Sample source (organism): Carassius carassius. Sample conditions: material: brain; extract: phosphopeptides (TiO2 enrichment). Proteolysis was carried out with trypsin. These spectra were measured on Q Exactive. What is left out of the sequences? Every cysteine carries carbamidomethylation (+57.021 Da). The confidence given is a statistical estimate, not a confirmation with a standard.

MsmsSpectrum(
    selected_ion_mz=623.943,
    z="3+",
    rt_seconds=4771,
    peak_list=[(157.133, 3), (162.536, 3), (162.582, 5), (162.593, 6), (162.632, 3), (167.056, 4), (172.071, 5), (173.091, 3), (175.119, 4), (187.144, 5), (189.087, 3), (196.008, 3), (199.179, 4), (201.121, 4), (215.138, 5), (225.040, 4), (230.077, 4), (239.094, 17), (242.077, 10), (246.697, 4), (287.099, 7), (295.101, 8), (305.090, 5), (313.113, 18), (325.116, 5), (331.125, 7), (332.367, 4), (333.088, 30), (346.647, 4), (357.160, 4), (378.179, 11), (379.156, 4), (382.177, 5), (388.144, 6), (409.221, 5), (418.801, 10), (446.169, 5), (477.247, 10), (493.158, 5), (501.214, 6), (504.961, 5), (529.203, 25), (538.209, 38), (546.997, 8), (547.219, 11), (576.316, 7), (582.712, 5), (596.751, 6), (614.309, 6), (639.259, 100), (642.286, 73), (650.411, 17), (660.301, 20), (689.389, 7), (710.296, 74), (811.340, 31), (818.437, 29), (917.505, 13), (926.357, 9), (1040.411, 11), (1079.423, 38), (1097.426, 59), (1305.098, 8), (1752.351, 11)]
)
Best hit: N[Deamidated]GCITIIGGGDTATCCAK (very high)
Molecular formula: C73H124N22O29S3
Calculated mass: 1868.8067 Da
Share of listed intensity explained: 68%
Bonds covered: 12 of 17
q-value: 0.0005
Order not shown by the fragments: N1-C3, C16-K18
Assignments:
  378.18 y3
  538.21 y4
  639.26 y5
  710.30 y6
  811.34 y7
  926.36 y8
  1040.41 y10
  1097.43 y11
  333.09 b3
  446.17 b4
  547.22 b5
  660.30 b6
  201.12 y2-17
  346.65 y6-18^2
  1079.42 y11-18
  596.75 y12-18^2
  529.20 b5-18
  642.29 b6-18
  305.09 a3
  172.07 internal GGG
  173.09 internal TA
  187.14 internal IT-28
  215.14 internal IT
  230.08 internal GGD
  287.10 internal GGGD
  331.13 internal GGDT